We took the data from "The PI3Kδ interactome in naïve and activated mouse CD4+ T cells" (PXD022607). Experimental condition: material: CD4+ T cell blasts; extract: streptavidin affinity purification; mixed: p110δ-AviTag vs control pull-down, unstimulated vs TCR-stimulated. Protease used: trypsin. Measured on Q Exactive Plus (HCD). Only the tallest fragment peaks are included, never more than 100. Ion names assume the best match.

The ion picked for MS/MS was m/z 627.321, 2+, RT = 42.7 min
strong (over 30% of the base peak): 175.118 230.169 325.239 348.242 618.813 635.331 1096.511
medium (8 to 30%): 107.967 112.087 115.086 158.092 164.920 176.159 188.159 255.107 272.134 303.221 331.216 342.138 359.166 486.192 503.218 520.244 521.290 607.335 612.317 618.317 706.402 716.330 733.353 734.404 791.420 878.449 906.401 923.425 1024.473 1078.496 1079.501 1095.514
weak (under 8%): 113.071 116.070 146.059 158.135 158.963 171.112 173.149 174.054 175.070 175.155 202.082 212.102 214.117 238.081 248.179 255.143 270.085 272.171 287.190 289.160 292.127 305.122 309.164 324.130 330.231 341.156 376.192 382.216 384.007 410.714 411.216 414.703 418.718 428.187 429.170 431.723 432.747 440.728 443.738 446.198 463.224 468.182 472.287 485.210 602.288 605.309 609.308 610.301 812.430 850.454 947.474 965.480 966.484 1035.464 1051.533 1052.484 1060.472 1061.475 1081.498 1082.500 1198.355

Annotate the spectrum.
immonium R-NH3: 112.087
y1-NH3: 158.092
int. SS: 175.070
y1: 175.118
int. SN: 202.082
int. NV: 214.117
whole tag: 230.169
y2-NH3: 272.134
y2: 289.160
a1: 303.221
int. W[Trp->Kynurenin]N: 305.122
b1: 331.216
y3-NH3: 359.166
y3: 376.192
y4-NH3: 446.198
y4: 463.224
y5-NH3: 503.218
y5: 520.244
b2: 521.290
y6-NH3: 602.288
a3: 607.335
precursor-H2O^2: 618.317
precursor-NH3^2: 618.813
b3: 635.331
a4: 706.402
y7-NH3: 716.330
y7: 733.353
b4: 734.404
b5: 791.420
a6: 850.454
b6: 878.449
y8-NH3: 906.401
y8: 923.425
b7-H2O: 947.474
b7: 965.480

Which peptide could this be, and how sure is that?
{"[TMT6plex]-TW[Trp->Kynurenin]NVGSSNR": "highly likely"}

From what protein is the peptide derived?
Phosphatidylinositol 3-kinase regulatory subunit alpha (Pik3r1, P26450), residues 623 to 631.